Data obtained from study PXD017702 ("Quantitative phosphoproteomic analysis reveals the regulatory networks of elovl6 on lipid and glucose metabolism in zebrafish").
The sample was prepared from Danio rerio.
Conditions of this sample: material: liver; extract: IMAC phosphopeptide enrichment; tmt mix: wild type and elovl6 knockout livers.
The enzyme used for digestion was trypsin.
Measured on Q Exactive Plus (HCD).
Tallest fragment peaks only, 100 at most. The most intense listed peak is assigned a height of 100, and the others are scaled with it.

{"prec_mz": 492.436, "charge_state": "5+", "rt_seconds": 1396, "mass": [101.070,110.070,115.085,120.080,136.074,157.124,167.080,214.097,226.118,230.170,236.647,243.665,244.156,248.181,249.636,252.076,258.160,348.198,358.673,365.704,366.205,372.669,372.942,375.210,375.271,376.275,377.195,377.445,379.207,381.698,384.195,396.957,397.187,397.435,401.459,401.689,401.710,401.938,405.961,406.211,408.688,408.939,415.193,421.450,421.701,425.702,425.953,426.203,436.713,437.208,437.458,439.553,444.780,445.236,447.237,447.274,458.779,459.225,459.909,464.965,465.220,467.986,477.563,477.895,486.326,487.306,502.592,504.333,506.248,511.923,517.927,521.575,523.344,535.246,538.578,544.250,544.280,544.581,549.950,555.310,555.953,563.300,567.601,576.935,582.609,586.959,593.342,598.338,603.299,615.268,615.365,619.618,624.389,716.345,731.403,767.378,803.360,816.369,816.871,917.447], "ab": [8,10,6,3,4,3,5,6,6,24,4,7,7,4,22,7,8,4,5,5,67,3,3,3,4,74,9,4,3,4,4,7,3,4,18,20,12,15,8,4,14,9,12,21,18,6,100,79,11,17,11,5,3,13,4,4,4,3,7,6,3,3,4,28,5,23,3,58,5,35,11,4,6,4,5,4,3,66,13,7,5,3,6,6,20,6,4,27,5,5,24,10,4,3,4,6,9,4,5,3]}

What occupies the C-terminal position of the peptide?
Lysine (K).

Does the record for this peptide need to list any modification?
Yes. Modification entry: a TMT 6/10/11-plex tag on the N-terminus, phosphorylation on S4, phosphorylation on S11 and a TMT 6/10/11-plex tag on K15.

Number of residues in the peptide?
It contains 15 residues.

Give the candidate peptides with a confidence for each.
[TMT6plex]-ERFS[Phospho]PPRHDMS[Phospho]PQQK[TMT6plex]
Chance of being right: 0.99

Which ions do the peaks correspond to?
- y1, 376.275
- y2, 504.333
- b2^2, 258.160
- b4^2, 415.193
- b8^3, 439.553
- b9^2, 716.345
- b9^3, 477.895
- b10^3, 521.575
- y2-H2O, 486.326
- y2-NH3, 487.306
- y2-NH3^2, 244.156
- y3-NH3, 615.365
- b4-H3PO4, 731.403
- b4-H3PO4^2, 366.205
- b11-H3PO4^2, 816.369
- internal PRHD, 506.248
- internal PPRHD, 603.299
- imm. Q, 101.070
- imm. H, 110.070
- imm. F, 120.080
- cleaved tag, 230.170
- b11-H3PO4^2 isotope, 816.871

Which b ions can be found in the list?
b2, b4, b8, b9 and b10.

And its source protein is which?
Serrate RNA effector molecule homolog (srrt, Q66I22), residues 68 to 82.

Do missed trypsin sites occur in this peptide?
2 left uncut: after R2 and R7.